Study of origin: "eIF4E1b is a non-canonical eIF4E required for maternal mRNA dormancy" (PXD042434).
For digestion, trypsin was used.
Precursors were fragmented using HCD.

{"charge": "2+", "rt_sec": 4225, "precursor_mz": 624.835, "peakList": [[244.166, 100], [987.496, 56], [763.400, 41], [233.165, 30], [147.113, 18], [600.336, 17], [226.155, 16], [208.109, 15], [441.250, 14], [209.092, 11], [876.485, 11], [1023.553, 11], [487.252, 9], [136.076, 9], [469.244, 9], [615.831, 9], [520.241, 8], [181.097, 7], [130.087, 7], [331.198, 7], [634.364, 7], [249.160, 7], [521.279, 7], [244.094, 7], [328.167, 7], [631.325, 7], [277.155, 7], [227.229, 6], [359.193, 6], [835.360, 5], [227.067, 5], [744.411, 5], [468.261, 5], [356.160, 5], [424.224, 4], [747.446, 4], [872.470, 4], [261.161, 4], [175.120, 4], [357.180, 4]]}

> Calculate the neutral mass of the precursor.
First m/z − 1.00728, then × 2: 1247.655 Da.

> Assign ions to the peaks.
147.11 (y1 +K), 244.17 (y2 +P), 359.19 (y3 +D), 487.25 (y4 +Q), 600.34 (y5 +I), 763.40 (y6 +Y), 876.49 (y7 +I), 1023.55 (y8 +F), 130.09 (y1-NH3), 226.16 (y2-H2O), 208.11 (b2-H2O), 209.09 (b2-NH3), 356.16 (b3-NH3), 468.26 (b4-H2O), 469.24 (b4-NH3), 631.33 (b5-H2O), 744.41 (b6-H2O), 872.47 (b7-H2O), 987.50 (b8-H2O), 615.83 (prec-H2O++), 233.17 (int(FI-CO)), 244.09 (int(QD)), 249.16 (int(IY-CO)), 261.16 (int(FI)), 277.16 (int(IY)), 357.18 (int(IQD)), 424.22 (int(FIY)), 520.24 (int(YIQD)), 521.28 (int(PFIY)), 634.36 (int(PFIYI)), 136.08 (Imm-Y)

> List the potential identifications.
QPFIYIQDPK, 99%

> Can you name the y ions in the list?
y1, y2, y3, y4, y5, y6, y7 and y8.

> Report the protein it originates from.
Uncharacterized protein LOC100101650 precursor (a2m3b, F1QIP9), residues 287 to 296.

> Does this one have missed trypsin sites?
None.